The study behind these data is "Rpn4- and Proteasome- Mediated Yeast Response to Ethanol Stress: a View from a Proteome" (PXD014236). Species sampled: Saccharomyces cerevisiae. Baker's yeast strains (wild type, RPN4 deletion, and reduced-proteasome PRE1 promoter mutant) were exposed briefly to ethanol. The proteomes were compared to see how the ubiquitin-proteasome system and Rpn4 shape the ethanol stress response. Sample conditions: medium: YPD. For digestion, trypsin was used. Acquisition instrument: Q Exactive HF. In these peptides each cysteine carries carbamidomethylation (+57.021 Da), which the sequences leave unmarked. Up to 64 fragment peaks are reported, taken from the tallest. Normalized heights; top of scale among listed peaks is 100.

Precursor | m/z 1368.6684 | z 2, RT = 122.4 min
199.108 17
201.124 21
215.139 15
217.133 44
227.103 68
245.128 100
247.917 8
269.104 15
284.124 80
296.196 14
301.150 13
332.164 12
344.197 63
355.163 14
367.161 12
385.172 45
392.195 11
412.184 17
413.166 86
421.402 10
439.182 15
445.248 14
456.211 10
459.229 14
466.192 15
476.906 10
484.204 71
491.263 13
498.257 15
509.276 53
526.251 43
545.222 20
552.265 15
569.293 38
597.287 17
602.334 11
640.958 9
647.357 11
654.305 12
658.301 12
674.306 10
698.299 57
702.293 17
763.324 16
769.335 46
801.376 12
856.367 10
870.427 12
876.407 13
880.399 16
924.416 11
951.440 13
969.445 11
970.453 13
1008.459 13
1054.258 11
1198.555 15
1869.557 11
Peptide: APEGELGDSLQTAFDEGKDLMVTIIS
Probability correct: 90%
Close rivals: none close
Modifications: none
Calculated monoisotopic mass: 2735.3211 Da
Precursor error: +0.4 ppm
Intensity explained: 22%
Taxon: Saccharomyces cerevisiae
Measured neutral mass: 2735.322 Da
Peak identities:
199.108 17 ?
201.124 21 y2-H2O
215.139 15 ?
217.133 44 ?
227.103 68 ?
245.128 100 ?
247.917 8 ?
269.104 15 ?
284.124 80 ?
296.196 14 ?
301.150 13 ?
332.164 12 ?
344.197 63 ?
355.163 14 b4
367.161 12 ?
385.172 45 ?
392.195 11 ?
412.184 17 ?
413.166 86 ?
421.402 10 ?
439.182 15 ?
445.248 14 ?
456.211 10 a5
459.229 14 ?
466.192 15 b5-H2O
476.906 10 ?
484.204 71 b5
491.263 13 ?
498.257 15 ?
509.276 53 ?
526.251 43 ?
545.222 20 ?
552.265 15 ?
569.293 38 a6
597.287 17 b6
602.334 11 ?
640.958 9 ?
647.357 11 ?
654.305 12 b7
658.301 12 ?
674.306 10 ?
698.299 57 ?
702.293 17 ?
763.324 16 ?
769.335 46 b8
801.376 12 ?
856.367 10 b9
870.427 12 ?
876.407 13 ?
880.399 16 ?
924.416 11 ?
951.440 13 b10-H2O
969.445 11 b10
970.453 13 b10 13C
1008.459 13 ?
1054.258 11 ?
1198.555 15 b12
1869.557 11 ?